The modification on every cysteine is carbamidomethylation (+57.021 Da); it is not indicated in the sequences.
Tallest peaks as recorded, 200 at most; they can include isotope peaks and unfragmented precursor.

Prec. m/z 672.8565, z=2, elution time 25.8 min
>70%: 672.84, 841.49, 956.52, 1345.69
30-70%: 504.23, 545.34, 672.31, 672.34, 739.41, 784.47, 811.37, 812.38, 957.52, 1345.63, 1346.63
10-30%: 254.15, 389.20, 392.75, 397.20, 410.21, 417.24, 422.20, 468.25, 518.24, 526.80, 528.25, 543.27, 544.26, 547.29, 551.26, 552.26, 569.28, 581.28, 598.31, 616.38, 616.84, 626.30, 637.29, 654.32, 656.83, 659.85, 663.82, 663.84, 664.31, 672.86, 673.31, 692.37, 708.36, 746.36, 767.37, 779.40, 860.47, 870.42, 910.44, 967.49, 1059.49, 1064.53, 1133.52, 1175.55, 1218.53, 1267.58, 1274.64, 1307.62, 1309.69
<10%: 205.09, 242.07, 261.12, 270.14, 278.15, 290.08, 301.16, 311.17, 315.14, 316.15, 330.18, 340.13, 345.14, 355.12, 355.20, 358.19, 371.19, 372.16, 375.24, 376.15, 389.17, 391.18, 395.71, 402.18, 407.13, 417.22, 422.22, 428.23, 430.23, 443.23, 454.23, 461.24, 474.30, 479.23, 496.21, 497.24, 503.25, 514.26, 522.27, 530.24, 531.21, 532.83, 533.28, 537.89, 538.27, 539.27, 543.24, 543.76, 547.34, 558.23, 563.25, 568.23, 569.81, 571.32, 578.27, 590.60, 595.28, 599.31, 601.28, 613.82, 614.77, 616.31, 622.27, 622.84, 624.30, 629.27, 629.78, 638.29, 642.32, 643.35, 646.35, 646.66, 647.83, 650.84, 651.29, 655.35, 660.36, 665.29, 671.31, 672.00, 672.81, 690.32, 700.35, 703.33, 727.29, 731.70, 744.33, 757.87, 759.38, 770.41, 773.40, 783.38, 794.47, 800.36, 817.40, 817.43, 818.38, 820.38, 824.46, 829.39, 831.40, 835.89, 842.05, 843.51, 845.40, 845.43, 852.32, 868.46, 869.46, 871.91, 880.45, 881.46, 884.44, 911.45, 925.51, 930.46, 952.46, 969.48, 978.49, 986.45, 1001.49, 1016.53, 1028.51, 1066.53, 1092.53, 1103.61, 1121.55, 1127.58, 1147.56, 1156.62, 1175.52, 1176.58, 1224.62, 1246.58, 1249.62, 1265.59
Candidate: TSSLDGPAAAVLSR
Estimated probability: 0.90
Elemental formula: C56H97N17O21
Theoretical neutral mass: 1343.7045 Da
Bonds covered: 7 of 13
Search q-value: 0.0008
From protein: Rho GTPase-activating protein 22 (Arhgap22, Q8BL80)
Neutral mass: 1343.698 Da
Order not shown by the fragments: T1-S2, S3-L4, P7-A8, V11-R14
Interpreted peaks:
m/z 311.17: internal PAAA
m/z 316.15: internal SLD
m/z 371.19: b4-H2O
m/z 389.20: b4
m/z 474.30: y4
m/z 504.23: b5
m/z 526.80: y11-NH3^2+
m/z 543.24: b6-H2O
m/z 545.34: y5
m/z 569.81: y12-H2O^2+
m/z 613.82: y13-NH3^2+
m/z 616.38: y6
m/z 663.84: p-H2O^2+
m/z 672.86: p^2+
m/z 784.47: y8
m/z 824.46: y9-NH3
m/z 841.49: y9
m/z 956.52: y10
m/z 957.52: y10 isotope
m/z 1156.62: y12

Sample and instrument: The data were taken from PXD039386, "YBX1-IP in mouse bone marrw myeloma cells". Sample: Mus musculus. Conditions of this sample: material: bone marrow myeloma cells; treatment: immunoprecipitation with anti-YBX1 antibody; extract: YBX1 immunoprecipitate, in-gel trypsin digest. Enzyme used for proteolysis: trypsin. Spectra were recorded on Q Exactive HF using CID fragmentation.